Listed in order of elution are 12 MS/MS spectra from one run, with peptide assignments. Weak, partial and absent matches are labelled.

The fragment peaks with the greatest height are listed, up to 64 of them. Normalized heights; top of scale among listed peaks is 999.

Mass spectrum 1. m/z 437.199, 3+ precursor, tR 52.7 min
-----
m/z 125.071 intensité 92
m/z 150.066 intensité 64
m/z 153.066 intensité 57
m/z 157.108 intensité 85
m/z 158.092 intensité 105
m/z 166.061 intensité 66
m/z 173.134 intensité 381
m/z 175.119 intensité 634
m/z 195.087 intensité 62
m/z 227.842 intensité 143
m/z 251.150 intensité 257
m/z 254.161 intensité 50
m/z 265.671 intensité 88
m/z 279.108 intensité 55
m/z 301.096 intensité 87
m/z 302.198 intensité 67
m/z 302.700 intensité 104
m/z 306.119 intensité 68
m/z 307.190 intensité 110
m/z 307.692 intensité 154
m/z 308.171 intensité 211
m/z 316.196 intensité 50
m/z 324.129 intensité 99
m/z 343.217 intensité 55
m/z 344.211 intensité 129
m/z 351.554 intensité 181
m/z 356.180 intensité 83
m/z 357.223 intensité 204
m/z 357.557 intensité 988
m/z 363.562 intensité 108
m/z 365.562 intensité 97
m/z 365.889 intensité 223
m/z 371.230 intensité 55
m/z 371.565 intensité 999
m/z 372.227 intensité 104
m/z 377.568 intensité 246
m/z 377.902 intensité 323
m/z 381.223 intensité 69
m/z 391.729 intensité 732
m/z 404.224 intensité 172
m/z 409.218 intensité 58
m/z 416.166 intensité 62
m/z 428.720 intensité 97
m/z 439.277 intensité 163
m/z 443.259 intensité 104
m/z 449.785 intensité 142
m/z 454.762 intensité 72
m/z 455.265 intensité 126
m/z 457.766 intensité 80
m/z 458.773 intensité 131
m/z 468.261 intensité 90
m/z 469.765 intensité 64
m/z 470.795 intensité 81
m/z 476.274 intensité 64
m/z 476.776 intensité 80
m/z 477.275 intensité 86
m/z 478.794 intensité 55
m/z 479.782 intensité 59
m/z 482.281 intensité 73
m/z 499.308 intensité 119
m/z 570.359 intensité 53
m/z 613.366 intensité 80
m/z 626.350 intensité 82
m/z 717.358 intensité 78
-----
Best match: unidentified

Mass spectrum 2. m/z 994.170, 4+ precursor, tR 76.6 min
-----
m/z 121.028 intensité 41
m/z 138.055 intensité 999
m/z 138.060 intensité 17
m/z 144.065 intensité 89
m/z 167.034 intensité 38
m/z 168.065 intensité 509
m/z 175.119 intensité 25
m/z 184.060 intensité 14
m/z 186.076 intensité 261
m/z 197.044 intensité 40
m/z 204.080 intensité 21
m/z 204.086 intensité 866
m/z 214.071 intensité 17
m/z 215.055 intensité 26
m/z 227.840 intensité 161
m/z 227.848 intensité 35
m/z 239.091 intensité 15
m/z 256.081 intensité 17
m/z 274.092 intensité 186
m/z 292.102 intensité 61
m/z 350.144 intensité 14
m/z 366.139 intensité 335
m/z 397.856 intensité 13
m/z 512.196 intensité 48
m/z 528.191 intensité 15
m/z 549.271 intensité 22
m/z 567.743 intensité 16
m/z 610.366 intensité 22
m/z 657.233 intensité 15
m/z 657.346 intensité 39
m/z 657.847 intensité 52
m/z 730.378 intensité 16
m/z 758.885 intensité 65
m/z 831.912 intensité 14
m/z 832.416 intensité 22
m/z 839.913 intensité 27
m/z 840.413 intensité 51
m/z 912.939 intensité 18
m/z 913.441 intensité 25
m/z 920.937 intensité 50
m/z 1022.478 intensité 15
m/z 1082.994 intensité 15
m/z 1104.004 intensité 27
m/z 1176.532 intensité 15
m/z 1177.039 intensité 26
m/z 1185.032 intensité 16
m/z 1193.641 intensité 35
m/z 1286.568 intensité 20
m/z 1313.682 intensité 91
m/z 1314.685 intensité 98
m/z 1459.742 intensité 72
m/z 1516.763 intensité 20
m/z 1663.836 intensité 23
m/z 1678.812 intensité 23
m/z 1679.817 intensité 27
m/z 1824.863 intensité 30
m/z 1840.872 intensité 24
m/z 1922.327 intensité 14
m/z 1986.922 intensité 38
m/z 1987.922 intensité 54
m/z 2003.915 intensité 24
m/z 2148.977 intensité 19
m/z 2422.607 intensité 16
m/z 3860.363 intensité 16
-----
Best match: no confident match

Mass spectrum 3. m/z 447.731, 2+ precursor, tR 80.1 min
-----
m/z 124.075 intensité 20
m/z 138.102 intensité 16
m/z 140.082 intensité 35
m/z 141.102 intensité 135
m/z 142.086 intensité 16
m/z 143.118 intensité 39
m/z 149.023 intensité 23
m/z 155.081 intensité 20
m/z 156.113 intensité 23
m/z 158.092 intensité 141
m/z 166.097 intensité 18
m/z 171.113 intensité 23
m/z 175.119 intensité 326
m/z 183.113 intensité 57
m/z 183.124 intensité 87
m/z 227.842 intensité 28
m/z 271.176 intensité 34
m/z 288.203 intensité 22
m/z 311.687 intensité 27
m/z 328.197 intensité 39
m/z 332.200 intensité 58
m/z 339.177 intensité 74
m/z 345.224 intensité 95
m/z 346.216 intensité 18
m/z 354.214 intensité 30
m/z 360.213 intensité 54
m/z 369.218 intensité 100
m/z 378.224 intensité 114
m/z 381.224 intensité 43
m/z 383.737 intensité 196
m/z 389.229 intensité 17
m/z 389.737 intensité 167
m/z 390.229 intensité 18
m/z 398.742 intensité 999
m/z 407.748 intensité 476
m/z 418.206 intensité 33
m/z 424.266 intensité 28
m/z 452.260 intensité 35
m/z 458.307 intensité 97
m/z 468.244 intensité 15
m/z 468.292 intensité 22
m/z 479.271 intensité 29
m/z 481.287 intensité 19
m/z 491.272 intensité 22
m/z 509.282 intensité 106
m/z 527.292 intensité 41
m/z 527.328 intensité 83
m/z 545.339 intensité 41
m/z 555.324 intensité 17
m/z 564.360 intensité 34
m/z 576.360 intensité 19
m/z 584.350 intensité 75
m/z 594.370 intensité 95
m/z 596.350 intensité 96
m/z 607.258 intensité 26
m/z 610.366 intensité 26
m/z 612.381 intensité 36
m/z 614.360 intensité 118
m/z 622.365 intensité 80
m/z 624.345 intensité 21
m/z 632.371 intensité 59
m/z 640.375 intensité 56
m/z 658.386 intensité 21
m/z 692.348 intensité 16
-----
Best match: [Acetyl]-AS[Phospho]RIGLR (prob. 35%); or [Acetyl]-AS[Phospho]RLGLR (prob. 35%)
Marked peaks, taking the likeliest candidate: 175.119 (y1); 288.203 (y2); 345.224 (y3); 458.307 (y4); 607.258 (b5); 158.092 (y1-NH3); 271.176 (y2-NH3); 328.197 (y3-NH3); 339.177 (b3-H3PO4); 452.260 (b4-H3PO4); 509.282 (b5-H3PO4); 622.365 (b6-H3PO4); 311.687 (b6-H3PO4 2+); 398.742 (precursor-H3PO4 2+); 143.118 (int IG-CO); 171.113 (int IG)

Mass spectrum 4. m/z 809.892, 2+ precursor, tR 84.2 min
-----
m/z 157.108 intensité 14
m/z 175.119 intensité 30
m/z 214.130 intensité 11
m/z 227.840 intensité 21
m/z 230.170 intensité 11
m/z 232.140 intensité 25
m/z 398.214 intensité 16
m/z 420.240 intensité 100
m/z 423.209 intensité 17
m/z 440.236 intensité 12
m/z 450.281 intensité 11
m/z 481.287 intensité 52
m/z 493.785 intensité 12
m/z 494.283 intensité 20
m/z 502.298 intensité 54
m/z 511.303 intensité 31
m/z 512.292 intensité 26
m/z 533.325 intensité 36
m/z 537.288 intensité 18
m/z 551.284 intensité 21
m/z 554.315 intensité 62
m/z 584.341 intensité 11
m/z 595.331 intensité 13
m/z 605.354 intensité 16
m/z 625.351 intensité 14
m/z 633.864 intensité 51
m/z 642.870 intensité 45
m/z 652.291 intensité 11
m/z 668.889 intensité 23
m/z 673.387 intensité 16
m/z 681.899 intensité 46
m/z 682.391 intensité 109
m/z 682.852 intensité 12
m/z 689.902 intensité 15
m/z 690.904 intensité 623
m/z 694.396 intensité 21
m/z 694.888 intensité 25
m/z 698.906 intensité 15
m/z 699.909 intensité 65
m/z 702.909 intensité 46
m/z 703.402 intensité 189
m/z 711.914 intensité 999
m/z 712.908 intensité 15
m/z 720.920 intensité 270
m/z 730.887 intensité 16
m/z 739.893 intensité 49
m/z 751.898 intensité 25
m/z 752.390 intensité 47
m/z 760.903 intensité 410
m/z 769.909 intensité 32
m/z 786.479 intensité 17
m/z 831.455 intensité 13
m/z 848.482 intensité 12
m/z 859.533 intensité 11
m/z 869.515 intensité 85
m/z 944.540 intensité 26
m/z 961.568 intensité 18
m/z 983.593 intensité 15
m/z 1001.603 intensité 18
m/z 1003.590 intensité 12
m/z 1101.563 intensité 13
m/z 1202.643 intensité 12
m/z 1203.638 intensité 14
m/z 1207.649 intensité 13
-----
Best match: [TMTpro]-DIPRT[Phospho]PS[Phospho]RGR (prob. 85%)
Species: Homo sapiens
Order not fixed by the main ion series: P3-R4, P6-R8
Marked peaks: 175.119 (y1); 232.140 (y2); 652.291 (y5); 420.240 (b1); 533.325 (b2); 786.479 (b4); 157.108 (y1-H2O); 214.130 (y2-H2O); 554.315 (y5-H3PO4); 1101.563 (y9-H3PO4); 551.284 (y9-H3PO4 2+); 869.515 (b5-H3PO4); 760.903 (precursor-H3PO4 2+)

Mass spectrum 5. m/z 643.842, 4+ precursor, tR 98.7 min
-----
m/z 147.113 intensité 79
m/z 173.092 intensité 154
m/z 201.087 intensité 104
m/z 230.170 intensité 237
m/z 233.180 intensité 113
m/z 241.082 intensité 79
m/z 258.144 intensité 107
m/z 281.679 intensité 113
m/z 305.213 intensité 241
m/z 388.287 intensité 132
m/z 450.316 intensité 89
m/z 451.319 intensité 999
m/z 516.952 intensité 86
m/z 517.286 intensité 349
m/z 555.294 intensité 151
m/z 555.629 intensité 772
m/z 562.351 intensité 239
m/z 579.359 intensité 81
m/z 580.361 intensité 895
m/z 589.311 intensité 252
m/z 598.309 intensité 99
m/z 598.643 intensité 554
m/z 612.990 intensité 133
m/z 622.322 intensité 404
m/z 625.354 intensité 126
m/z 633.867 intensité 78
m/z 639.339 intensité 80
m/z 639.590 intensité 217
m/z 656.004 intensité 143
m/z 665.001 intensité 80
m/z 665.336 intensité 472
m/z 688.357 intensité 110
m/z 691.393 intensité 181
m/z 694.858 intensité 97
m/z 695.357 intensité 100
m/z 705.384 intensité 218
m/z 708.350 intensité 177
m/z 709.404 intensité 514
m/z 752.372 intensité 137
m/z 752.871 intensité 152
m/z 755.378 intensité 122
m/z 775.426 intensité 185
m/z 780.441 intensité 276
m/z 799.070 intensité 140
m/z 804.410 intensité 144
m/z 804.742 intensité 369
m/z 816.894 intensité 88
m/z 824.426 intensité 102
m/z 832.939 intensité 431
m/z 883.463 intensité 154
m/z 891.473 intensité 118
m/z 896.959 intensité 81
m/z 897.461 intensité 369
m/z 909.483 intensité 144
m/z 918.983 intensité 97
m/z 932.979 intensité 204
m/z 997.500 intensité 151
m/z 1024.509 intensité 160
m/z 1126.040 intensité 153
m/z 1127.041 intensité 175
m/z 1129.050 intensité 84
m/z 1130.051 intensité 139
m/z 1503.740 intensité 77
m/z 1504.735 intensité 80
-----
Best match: [TMTpro]-QK[TMTpro]S[Phospho]LM[Oxidation]SLGNEAEEK[TMTpro] (prob. 45%); or [TMTpro]-QK[TMTpro]SLM[Oxidation]S[Phospho]LGNEAEEK[TMTpro] (prob. 45%)
Species: Homo sapiens
Marked peaks, taking the likeliest candidate: 451.319 (y1); 580.361 (y2); 709.404 (y3); 780.441 (y4); 909.483 (y5); 896.959 (b10 2+); 562.351 (y2-H2O); 281.679 (y2-H2O 2+); 691.393 (y3-H2O); 891.473 (y5-H2O); 639.339 (precursor-H2O 4+); 639.590 (precursor-NH3 4+); 258.144 (int SLG); 305.213 (intact tag)

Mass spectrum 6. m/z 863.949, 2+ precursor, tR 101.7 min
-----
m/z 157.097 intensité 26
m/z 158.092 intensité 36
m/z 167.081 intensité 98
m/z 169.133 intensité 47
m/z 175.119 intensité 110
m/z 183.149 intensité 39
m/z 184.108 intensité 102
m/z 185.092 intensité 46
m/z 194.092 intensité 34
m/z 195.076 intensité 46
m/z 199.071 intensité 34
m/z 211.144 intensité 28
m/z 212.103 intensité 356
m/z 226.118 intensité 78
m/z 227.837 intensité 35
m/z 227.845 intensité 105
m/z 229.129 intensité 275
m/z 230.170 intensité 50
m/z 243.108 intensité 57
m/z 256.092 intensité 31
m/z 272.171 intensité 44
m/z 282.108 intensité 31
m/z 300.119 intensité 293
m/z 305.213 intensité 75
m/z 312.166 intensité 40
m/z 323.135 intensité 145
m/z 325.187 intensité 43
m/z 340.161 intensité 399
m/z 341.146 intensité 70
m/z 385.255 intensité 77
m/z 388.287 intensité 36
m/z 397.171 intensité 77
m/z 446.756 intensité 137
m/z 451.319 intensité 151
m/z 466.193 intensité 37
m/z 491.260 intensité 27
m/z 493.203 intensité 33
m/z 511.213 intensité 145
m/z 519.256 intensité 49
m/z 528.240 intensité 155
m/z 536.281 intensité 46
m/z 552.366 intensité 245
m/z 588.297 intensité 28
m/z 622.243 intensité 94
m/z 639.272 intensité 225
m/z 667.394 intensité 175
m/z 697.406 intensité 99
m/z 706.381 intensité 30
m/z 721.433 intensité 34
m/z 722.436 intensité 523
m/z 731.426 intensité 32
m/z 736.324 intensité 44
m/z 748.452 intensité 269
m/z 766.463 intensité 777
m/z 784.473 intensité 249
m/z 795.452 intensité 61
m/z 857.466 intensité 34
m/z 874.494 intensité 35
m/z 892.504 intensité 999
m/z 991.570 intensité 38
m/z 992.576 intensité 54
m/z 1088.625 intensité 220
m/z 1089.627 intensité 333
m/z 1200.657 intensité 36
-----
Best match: none found

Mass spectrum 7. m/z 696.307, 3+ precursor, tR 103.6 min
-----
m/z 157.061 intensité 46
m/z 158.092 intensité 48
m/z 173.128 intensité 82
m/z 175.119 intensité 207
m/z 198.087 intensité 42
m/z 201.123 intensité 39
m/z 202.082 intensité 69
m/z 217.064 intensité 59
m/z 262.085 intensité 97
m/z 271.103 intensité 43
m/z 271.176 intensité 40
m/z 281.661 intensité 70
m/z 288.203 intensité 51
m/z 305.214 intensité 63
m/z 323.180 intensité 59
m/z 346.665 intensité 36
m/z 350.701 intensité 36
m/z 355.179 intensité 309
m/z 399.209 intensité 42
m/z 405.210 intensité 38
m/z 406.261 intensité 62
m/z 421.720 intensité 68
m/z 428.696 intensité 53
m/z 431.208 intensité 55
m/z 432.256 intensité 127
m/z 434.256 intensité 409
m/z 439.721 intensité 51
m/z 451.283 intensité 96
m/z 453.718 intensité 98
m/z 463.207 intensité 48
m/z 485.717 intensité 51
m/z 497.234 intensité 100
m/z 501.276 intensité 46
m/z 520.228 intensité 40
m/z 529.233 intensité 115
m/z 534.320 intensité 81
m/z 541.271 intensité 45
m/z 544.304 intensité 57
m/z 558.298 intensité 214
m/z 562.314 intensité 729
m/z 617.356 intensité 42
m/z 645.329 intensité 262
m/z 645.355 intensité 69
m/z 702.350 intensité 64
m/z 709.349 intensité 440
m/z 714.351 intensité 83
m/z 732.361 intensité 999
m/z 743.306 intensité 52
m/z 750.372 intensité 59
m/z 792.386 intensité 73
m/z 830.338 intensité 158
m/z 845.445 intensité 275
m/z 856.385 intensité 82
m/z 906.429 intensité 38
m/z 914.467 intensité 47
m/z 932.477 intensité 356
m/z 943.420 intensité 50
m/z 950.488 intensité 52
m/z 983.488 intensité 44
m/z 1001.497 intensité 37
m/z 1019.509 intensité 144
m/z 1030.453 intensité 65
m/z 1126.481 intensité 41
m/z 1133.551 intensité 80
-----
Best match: [TMTpro]-EQM[Oxidation]M[Oxidation]NSSISSGS[Phospho]GSLR (prob. 95%)
Species: Homo sapiens
Order not fixed by the main ion series: N5-S6, S10-S12, G13-S14
Marked peaks: 175.119 (y1); 288.203 (y2); 432.256 (y4); 743.306 (y7); 830.338 (y8); 943.420 (y9); 1030.453 (y10); 434.256 (b1); 562.314 (b2); 709.349 (b3); 856.385 (b4); 158.092 (y1-NH3); 271.176 (y2-NH3); 501.276 (y5-H3PO4); 558.298 (y6-H3PO4); 645.329 (y7-H3PO4); 732.361 (y8-H3PO4); 845.445 (y9-H3PO4); 463.207 (y9-H2O 2+); 932.477 (y10-H3PO4); 1019.509 (y11-H3PO4); 1133.551 (y12-H3PO4); 544.304 (b2-H2O); 645.355 (b3-CH4SO); 792.386 (b4-CH4SO); 906.429 (b5-CH4SO); 1126.481 (b7-H2O); 406.261 (a1); 534.320 (a2); 173.128 (int SI-CO); 201.123 (int SI); 202.082 (int NS); 262.085 (int M[Oxidation]N); 305.214 (intact tag)

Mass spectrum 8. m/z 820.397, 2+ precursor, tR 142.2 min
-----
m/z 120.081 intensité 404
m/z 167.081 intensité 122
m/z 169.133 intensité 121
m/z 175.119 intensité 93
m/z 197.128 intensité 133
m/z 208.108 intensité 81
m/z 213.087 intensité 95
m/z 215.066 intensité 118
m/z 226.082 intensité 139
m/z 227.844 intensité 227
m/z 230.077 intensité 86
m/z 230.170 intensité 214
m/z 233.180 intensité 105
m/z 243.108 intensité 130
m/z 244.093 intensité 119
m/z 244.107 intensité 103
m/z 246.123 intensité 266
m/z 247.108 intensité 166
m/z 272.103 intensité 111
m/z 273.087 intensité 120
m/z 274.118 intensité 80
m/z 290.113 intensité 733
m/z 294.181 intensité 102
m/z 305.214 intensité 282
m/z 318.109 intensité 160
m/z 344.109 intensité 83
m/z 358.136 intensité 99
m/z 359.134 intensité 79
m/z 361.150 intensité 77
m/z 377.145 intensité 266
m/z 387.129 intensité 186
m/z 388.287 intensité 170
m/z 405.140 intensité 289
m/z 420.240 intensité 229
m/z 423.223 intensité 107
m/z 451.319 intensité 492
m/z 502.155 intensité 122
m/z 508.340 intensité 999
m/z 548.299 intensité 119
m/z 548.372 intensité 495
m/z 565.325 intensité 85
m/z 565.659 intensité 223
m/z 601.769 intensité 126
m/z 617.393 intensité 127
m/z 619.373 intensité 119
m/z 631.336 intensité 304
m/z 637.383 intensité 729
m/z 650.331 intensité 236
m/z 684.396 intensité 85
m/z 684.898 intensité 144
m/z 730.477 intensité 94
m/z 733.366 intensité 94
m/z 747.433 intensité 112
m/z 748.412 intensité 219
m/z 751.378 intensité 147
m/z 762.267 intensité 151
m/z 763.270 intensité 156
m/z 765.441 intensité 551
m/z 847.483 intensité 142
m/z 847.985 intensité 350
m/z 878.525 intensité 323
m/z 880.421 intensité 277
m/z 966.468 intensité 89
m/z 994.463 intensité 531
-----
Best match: unassigned

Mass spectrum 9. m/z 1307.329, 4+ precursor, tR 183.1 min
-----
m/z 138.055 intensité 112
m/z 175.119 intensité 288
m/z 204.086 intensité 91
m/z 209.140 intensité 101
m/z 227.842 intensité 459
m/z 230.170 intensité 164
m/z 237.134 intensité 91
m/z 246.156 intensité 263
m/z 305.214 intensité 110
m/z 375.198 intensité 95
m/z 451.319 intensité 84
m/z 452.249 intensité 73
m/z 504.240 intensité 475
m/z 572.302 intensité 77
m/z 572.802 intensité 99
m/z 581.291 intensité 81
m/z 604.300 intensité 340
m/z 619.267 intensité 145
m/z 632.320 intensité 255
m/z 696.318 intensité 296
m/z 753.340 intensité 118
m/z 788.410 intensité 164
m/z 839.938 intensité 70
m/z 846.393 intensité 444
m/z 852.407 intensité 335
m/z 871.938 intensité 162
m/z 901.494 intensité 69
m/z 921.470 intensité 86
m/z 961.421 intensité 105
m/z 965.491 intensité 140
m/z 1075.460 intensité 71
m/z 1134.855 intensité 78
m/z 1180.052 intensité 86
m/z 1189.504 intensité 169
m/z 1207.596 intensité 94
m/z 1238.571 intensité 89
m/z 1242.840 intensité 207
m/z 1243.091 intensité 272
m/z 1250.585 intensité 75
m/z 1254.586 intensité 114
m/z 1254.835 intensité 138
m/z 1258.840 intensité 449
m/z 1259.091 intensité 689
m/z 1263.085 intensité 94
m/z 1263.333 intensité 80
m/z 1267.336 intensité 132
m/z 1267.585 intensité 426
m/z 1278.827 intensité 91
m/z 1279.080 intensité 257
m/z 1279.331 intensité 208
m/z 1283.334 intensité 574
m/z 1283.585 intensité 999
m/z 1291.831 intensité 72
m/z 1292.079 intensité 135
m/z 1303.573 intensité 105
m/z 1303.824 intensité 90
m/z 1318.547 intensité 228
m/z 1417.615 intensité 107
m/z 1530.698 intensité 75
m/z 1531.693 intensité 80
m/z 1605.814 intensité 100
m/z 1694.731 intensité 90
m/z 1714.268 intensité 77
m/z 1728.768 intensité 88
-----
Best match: [TMTpro]-M[Oxidation]ENGVLGNALEGVHVEEEEGEK[TMTpro]T[Phospho]EDES[Phospho]LVENNDNIDEEAR (prob. 90%)
Species: Homo sapiens
Order not fixed by the main ion series: N3-S27, N34-I35
Marked peaks: 175.119 (y1); 246.156 (y2); 375.198 (y3); 504.240 (y4); 619.267 (y5); 846.393 (y7); 961.421 (y8); 1075.460 (y9); 1189.504 (y10); 1318.547 (y11); 1417.615 (y12); 1530.698 (y13); 452.249 (b1); 581.291 (b2); 1728.768 (y15-H3PO4); 1263.085 (b21-H2O 2+); 305.214 (intact tag); 1531.693 (y13 iso1)

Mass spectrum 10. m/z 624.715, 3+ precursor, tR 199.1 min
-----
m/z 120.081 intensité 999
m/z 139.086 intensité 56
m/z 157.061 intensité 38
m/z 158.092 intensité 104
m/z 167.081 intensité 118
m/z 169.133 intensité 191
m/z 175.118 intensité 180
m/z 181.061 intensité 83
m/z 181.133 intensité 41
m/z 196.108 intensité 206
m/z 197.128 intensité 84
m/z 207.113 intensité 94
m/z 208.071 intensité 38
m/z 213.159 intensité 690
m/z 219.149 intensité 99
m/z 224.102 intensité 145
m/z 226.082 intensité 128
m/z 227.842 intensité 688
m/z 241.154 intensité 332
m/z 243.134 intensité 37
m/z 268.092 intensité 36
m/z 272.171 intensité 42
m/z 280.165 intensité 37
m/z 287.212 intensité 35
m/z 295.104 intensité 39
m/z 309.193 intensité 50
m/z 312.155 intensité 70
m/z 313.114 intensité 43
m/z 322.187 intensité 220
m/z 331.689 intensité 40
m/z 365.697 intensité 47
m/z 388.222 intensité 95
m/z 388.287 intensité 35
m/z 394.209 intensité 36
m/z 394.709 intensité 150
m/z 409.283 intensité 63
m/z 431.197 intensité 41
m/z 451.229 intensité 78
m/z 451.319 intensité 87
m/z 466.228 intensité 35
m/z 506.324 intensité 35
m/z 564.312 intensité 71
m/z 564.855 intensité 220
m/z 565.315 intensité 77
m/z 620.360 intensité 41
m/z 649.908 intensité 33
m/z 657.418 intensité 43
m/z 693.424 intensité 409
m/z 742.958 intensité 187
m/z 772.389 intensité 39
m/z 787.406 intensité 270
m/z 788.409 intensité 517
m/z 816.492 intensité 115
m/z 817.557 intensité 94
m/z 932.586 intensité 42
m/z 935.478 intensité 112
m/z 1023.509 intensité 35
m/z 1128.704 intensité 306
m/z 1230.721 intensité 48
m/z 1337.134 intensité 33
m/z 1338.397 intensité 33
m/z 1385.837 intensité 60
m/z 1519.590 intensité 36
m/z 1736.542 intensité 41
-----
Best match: none found

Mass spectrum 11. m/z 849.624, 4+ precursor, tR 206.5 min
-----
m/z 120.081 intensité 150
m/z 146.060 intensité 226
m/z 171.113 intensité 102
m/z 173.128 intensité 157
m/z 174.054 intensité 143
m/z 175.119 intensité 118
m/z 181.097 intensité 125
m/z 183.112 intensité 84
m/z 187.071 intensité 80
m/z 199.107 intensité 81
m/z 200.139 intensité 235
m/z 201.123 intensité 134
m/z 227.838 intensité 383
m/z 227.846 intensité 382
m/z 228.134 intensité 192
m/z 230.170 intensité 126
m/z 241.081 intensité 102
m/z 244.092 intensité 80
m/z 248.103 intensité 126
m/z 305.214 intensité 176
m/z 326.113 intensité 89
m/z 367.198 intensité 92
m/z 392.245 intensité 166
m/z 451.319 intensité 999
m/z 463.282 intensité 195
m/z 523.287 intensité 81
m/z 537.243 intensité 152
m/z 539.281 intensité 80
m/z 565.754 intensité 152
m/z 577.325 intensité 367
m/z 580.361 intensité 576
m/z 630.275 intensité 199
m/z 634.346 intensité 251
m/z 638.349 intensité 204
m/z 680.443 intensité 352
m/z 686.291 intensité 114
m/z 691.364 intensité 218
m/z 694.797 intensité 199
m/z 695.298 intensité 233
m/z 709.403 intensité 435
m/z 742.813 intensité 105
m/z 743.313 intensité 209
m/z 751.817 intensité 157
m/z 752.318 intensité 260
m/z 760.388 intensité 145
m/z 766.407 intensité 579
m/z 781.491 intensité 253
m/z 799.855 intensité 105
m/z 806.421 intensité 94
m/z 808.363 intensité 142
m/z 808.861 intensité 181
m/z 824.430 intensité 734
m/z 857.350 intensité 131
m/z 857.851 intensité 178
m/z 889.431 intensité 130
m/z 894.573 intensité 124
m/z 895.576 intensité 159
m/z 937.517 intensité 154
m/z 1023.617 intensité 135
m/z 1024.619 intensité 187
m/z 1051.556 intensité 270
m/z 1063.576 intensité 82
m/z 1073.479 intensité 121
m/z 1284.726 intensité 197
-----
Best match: unidentified
Several fragments fit a peptide of similar m/z: [TMTpro]-M[Oxidation]SVQPTVSLGGFEITPPVVLR (3+), giving 175.119 (y1); 539.281 (b2); 638.349 (b3); 680.443 (y6); 766.407 (b4); 781.491 (y7); 894.573 (y8); 1023.617 (y9); 1063.576 (b7); 1284.726 (y12)

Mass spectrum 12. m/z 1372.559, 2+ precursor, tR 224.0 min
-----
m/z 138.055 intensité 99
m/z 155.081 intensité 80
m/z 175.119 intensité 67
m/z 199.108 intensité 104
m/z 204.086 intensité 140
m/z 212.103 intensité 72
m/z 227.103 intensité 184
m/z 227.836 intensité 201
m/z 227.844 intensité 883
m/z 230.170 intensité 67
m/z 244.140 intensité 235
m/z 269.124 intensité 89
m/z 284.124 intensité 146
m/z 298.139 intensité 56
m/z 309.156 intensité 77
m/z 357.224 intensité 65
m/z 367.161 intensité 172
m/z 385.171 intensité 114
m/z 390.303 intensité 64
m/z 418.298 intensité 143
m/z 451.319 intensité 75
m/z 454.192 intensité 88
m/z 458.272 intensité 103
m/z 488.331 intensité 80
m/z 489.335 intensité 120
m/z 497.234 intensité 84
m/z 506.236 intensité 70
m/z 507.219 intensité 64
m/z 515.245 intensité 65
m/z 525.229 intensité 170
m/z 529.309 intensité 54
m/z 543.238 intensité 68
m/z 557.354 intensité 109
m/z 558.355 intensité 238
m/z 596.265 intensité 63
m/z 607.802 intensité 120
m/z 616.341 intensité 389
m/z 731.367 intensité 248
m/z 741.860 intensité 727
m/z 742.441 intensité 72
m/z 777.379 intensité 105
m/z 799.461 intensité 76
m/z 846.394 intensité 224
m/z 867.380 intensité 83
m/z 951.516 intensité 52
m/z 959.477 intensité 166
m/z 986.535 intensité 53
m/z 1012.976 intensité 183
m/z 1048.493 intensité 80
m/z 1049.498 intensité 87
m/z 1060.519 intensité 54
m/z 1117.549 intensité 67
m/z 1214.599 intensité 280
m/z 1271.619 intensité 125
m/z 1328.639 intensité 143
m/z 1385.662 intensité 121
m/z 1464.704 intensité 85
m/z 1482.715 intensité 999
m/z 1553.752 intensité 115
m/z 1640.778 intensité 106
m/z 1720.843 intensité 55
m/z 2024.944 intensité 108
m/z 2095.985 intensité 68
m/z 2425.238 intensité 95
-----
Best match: not identified

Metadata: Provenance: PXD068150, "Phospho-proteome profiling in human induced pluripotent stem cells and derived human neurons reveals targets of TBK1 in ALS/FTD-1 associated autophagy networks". Sample: Homo sapiens. Cell pellets lysed in guanidine HCl, reduced, alkylated, LysC/trypsin digested, TMTpro 18-plex labelled and pooled; TiO2 phosphopeptide enrichment with flow-through kept; high-pH reversed-phase fractionation; Orbitrap LC-MS/MS with HCD MS2. Proteins were digested with trypsin. Frag. method: HCD.